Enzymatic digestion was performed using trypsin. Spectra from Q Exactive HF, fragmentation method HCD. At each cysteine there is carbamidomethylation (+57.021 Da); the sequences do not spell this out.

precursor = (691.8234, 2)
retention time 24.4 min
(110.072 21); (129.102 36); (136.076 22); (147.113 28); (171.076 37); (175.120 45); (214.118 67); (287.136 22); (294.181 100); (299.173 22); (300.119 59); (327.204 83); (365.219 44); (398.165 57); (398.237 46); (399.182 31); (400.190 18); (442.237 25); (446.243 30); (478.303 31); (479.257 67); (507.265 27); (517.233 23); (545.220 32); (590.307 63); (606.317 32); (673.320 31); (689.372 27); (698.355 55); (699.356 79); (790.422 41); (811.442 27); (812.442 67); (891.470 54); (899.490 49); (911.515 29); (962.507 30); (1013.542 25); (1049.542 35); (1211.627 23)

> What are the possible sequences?
* SDMSATTVGVVCR 0.99

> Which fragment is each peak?
175.120  y1
590.307  y5
689.372  y6
790.422  y7
891.470  y8
446.243  y8^2+
962.507  y9
1049.542  y10

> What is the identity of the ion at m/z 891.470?
m/z 891.470 is identified as y8, representing the last 8 residues (TTVGVVCR), charge 1+.

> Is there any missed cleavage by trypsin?
Zero missed sites.

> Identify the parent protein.
Scavenger receptor cysteine-rich type 1 protein M130 (CD163, P85521), residues 847 to 859.

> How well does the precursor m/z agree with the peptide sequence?
Using the theoretical m/z of 691.8238, one obtains an error of -0.5 ppm.